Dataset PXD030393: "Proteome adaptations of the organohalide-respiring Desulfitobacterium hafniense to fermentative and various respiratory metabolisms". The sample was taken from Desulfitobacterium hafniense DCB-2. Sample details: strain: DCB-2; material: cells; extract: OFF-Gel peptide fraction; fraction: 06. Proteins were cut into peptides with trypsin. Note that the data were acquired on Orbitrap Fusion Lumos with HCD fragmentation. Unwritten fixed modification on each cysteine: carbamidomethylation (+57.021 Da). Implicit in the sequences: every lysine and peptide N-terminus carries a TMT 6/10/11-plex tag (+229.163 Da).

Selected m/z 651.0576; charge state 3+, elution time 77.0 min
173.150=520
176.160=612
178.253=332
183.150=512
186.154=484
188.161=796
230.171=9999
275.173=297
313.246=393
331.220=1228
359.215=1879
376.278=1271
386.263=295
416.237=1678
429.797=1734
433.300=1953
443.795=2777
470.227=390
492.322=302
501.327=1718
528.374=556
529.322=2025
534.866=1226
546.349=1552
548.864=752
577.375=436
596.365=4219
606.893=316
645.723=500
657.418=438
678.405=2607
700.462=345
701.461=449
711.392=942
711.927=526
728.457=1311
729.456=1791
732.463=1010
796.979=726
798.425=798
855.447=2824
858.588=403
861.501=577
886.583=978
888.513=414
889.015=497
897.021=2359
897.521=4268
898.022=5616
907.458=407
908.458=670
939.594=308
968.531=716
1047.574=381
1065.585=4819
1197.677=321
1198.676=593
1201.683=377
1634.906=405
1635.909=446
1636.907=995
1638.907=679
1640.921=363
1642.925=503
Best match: EGLKPLGSDYGK
Estimated probability: 99%
Formula: C80[13C]12H150N17[15N]3O25; Calculated monoisotopic mass: 1950.1395 Da; Precursor error: +5.9 ppm; Matched intensity: 57%; Backbone bonds with an ion: 11 of 11; Protein match: Oligopeptidase F (Dhaf_3050, B8G012); Observed mass: 1950.151 Da; Order not fixed by the main ion series: none
Explained peaks:
173.150=520 <unassigned>
176.160=612 <unassigned>
178.253=332 <unassigned>
183.150=512 <unassigned>
186.154=484 <unassigned>
188.161=796 <unassigned>
230.171=9999 <whole tag>
275.173=297 <unassigned>
313.246=393 <unassigned>
331.220=1228 <a1>
359.215=1879 <b1>
376.278=1271 <y1>
386.263=295 <unassigned>
416.237=1678 <b2>
429.797=1734 <unassigned>
433.300=1953 <y2>
443.795=2777 <b4++>
470.227=390 <internal PLGSD>
492.322=302 <b5++>
501.327=1718 <a3>
528.374=556 <internal GLK>
529.322=2025 <b3>
534.866=1226 <unassigned>
546.349=1552 <unassigned>
548.864=752 <b6++>
577.375=436 <b7++>
596.365=4219 <y3>
606.893=316 <unassigned>
645.723=500 <unassigned>
657.418=438 <unassigned>
678.405=2607 <b9++>
700.462=345 <unassigned>
701.461=449 <unassigned>
711.392=942 <y4>
711.927=526 <y9++>
728.457=1311 <unassigned>
729.456=1791 <unassigned>
732.463=1010 <unassigned>
796.979=726 <y11++>
798.425=798 <y5>
855.447=2824 <y6>
858.588=403 <a4>
861.501=577 <unassigned>
886.583=978 <b4>
888.513=414 <unassigned>
889.015=497 <unassigned>
897.021=2359 <unassigned>
897.521=4268 <unassigned>
898.022=5616 <unassigned>
907.458=407 <unassigned>
908.458=670 <unassigned>
939.594=308 <unassigned>
968.531=716 <y7>
1047.574=381 <y8-H2O>
1065.585=4819 <y8>
1197.677=321 <unassigned>
1198.676=593 <unassigned>
1201.683=377 <unassigned>
1634.906=405 <unassigned>
1635.909=446 <unassigned>
1636.907=995 <unassigned>
1638.907=679 <unassigned>
1640.921=363 <unassigned>
1642.925=503 <unassigned>